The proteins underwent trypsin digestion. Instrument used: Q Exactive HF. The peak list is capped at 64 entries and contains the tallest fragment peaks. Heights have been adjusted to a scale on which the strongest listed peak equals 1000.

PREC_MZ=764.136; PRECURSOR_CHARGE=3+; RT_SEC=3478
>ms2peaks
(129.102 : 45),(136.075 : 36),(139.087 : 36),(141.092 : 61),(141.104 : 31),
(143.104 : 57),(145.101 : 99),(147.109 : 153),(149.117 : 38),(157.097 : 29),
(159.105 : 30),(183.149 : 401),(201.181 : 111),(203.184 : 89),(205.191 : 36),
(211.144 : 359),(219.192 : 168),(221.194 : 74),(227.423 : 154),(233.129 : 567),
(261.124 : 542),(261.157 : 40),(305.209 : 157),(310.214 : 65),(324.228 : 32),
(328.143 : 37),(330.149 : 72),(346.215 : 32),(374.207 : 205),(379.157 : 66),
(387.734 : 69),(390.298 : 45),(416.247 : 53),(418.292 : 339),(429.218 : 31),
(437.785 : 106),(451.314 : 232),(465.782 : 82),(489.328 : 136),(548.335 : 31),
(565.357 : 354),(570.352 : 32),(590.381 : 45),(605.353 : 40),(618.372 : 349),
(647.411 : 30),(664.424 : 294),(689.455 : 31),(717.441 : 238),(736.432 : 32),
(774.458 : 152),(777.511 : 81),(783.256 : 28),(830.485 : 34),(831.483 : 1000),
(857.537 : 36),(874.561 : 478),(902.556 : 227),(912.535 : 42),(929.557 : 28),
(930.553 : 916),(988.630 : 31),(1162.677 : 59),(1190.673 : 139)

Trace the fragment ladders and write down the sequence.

For precursor m/z 764.136 and charge 3+: neutral mass 2289.386 Da.

With water plus a proton (19.018) as the starting point, the y ladder from the C-terminus reads:
y1 451.314: +432.296 = K(+304.21)
y2 565.357: +114.043 = N
y3 664.424: +99.067 = V
y4 777.511: +113.087 = L/I
y5 874.561: +97.050 = P
Delta (MH+ - last y): 1415.83 = a gap, not read here

From the N-terminus, the b series, with one proton (1.007) as its origin:
b1 418.292: +417.285 = L/I with the terminal +304.21
b2 489.328: +71.036 = A
b3 618.372: +129.044 = E
b4 717.441: +99.069 = V
b5 774.458: +57.017 = G
b6 831.483: +57.025 = G
b7 930.553: +99.070 = V
b9 1190.673: +260.120 = a mass that would fit L/I + M(+15.99), or P + Y

The complement of y 874.561 lies 226.17 from b 1190.673: a mass that would fit L/I + L/I

That gives [+304.2054]-LAEVGGV<260.120><226.17>PLVNK[+304.2054]; these steps do not settle the rest. I and L are not distinguished.

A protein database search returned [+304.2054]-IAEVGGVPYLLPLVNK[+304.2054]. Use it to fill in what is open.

260.120 = PY (calculated 260.116)
226.17 = LL (calculated 226.168)
Total: 2289.392 Da calculated, 2289.386 Da from the precursor.

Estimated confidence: 99%
Annotated peaks: 129.102 -> int. VG-CO, 136.075 -> imm(Y), 157.097 -> int. VG, 183.149 -> int. LP-CO, 211.144 -> int. LP, 233.129 -> int. PY-CO, 261.124 -> int. PY, 305.209 -> intact tag, 324.228 -> int. LLP, 374.207 -> int. PYL, 390.298 -> a1, 418.292 -> b1, 437.785 -> y5++, 451.314 -> y1, 489.328 -> b2, 548.335 -> y2-NH3, 565.357 -> y2, 590.381 -> a3, 618.372 -> b3, 664.424 -> y3, 717.441 -> b4, 774.458 -> b5, 777.511 -> y4, 831.483 -> b6, 857.537 -> y5-NH3, 874.561 -> y5, 902.556 -> a7, 912.535 -> b7-H2O, 930.553 -> b7, 1162.677 -> a9, 1190.673 -> b9